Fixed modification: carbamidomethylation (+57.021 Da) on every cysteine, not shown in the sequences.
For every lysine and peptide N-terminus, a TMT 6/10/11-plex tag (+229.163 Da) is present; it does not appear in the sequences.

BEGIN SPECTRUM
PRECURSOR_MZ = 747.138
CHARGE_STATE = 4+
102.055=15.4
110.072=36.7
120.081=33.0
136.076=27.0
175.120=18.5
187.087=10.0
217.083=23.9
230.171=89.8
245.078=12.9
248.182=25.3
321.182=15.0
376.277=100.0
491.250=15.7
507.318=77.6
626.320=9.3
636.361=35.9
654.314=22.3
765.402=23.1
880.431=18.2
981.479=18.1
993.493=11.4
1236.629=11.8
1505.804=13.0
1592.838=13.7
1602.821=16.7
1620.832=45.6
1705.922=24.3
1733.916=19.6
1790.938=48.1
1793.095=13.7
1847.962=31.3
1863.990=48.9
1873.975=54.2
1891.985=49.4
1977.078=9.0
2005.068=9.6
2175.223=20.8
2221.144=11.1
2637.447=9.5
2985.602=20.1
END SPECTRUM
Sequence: TCYPLESRPSLSLGTITDEEMK
How sure: 99%
Also possible: none in contention
Modified residues: only the fixed ones | Monoisotopic mass: 2984.5241 Da | Explained intensity: 78% | Protein match: Nuclear mitotic apparatus protein 1 (NUMA1, Q14980) | Location: 1936-1957 | Observed mass: 2984.523 Da | Stretches of unproven order: T1-C2, P4-E6, S7-R8, P9-S12
Assignments:
102.055: Imm-E
136.076: Imm-Y
217.083: int ES
230.171: tag ion
245.078: int DE
376.277: y1
491.250: b2
507.318: y2
626.320: a3
636.361: y3
654.314: b3
765.402: y4
880.431: y5
981.479: y6
993.493: b6
1236.629: b8
1592.838: a12
1602.821: b12-H2O
1620.832: b12
1705.922: a13
1733.916: b13
1790.938: b14
1863.990: a15
1873.975: b15-H2O
1891.985: b15
1977.078: a16
2005.068: b16
2221.144: b18

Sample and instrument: Organism: Homo sapiens. Proteolysis was carried out with trypsin. Which instrument? Q Exactive HF-X. The peak lists were processed by MaxQuant, which moves fragments of known charge to their 1+ m/z.